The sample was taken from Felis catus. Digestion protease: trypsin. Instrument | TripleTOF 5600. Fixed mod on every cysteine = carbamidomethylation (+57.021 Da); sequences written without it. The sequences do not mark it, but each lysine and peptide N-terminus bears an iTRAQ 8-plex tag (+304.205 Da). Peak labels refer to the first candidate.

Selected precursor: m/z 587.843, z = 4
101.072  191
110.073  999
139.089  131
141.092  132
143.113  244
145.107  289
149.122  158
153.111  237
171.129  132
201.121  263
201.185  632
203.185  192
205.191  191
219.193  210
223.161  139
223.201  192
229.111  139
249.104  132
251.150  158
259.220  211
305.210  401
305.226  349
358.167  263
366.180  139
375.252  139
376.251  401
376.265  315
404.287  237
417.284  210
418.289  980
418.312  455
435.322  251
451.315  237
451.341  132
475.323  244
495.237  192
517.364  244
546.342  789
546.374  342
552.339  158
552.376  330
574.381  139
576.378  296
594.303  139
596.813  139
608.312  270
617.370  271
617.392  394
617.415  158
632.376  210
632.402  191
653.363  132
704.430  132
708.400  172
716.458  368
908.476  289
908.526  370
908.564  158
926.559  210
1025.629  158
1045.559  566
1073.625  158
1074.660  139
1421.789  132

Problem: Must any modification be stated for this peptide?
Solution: No, none to report.

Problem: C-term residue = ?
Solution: Lysine, symbol K.

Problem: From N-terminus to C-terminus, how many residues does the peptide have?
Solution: The peptide has 15 residues.

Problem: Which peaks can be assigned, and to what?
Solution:
- y1, 451.315
- y2, 552.376
- y5, 926.559
- y6, 1025.629
- b1, 418.289
- b3, 617.392
- b4, 716.458
- b7, 1073.625
- y5-18, 908.564
- int DIH, 366.180
- Q immonium, 101.072
- H immonium, 110.073
- intact tag, 305.210

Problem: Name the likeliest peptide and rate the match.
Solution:
  LQAVLEDIHVNLFTK (0.90)

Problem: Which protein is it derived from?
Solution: Glutamate--tRNA ligase (EPRS1, A0ABI7W2Q3), residues 1407 to 1421.

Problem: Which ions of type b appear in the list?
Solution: b1, b3, b4 and b7.

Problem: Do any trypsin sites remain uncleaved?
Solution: None.